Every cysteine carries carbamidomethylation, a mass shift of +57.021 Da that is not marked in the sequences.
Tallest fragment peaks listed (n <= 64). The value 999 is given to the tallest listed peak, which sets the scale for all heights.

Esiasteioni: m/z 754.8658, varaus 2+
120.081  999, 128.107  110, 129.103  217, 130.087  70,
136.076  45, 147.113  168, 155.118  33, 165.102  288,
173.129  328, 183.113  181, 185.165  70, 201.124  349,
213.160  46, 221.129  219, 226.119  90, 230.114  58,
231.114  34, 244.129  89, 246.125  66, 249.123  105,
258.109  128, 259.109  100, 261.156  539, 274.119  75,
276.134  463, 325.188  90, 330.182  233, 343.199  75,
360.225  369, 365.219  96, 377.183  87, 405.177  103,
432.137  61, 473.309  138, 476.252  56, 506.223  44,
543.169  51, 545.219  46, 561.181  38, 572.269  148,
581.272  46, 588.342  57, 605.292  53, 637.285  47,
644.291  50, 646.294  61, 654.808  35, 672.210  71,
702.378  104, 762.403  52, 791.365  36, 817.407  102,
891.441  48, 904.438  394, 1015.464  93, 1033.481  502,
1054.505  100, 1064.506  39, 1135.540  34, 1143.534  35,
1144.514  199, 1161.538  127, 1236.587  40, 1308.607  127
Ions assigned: [(120.081, "F immonium"), (129.103, "y(1)-H2O"), (130.087, "y(1)-NH3"), (147.113, "y(1)"), (173.129, "a(2)"), (183.113, "b(2)-H2O"), (185.165, "IV-CO internal"), (201.124, "b(2)"), (213.160, "IV internal"), (221.129, "TF-CO internal"), (230.114, "QE-CO internal"), (231.114, "TF-H2O internal"), (244.129, "y(2)-NH3"), (249.123, "TF internal"), (258.109, "QE internal"), (261.156, "y(2)"), (276.134, "FQ internal"), (330.182, "b(3)-H2O"), (343.199, "y(3)-NH3"), (360.225, "y(3)"), (377.183, "TFQ internal"), (405.177, "FQE internal"), (432.137, "SDND internal"), (473.309, "y(4)"), (476.252, "b(4)"), (506.223, "TFQE internal"), (572.269, "y(10)-H2O++"), (581.272, "y(10)++"), (588.342, "y(5)"), (605.292, "b(5)"), (646.294, "y(11)-NH3++"), (654.808, "y(11)++"), (702.378, "y(6)"), (817.407, "y(7)"), (904.438, "y(8)"), (1015.464, "y(9)-H2O"), (1033.481, "y(9)"), (1143.534, "y(10)-H2O"), (1144.514, "y(10)-NH3"), (1161.538, "y(10)"), (1308.607, "y(11)")]
Assignment: VTFQESDNDIVNK
How sure: very strong
Mass error: +1.1 ppm
Backbone bonds with an ion: 11 of 12
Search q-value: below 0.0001
From protein: Photosystem I reaction center subunit XI (psaL, D1J7C4)
Measured neutral mass: 1507.717 Da

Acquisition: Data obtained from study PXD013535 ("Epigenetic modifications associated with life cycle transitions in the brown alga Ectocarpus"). Taxon: Ectocarpus siliculosus. Experimental condition: strain: Ec32; material: histones from isolated nuclei; extract: acid-extracted histones, SDS-PAGE gel band, protease digest. Enzyme: trypsin. MS instrument: Q Exactive HF-X | fragmentation: HCD.